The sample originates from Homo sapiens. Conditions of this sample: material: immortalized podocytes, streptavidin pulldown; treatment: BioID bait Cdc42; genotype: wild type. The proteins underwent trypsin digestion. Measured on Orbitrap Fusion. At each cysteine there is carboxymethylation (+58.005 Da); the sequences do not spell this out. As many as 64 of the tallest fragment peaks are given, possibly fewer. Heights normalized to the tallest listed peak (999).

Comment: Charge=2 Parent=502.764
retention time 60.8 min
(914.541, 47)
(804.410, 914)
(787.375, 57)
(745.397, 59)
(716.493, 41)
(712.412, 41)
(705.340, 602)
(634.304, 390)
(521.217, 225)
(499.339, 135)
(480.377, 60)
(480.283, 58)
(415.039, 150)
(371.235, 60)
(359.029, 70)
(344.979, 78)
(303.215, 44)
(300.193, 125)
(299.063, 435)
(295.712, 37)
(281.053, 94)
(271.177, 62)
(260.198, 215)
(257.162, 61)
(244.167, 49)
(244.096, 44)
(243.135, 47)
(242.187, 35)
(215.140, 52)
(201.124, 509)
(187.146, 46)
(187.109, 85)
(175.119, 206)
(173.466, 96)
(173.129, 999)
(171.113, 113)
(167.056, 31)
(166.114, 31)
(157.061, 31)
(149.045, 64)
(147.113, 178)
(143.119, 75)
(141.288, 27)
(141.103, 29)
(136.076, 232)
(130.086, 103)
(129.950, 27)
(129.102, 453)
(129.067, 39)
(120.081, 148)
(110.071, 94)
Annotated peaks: y1 +R = 175.12 | y4 +CGQ = 521.22 | y5 +L = 634.30 | y6 +A = 705.34 | y7 +V = 804.41 | b2 +TV = 201.12 | b3 +V = 300.19 | b4 +A = 371.24 | y7-NH3 = 787.38 | a2 = 173.13 | int. VA-CO = 143.12 | int. VA = 171.11
Leading candidate: TVVALCGQR
Est. probability: 99%
Runners-up: none found
Calculated mass: 1003.5121 Da
Cleavages seen: 5 of 8
Source protein: CD151 antigen (CD151, P48509)
Residues the ladder does not order: T1-V2, C6-Q8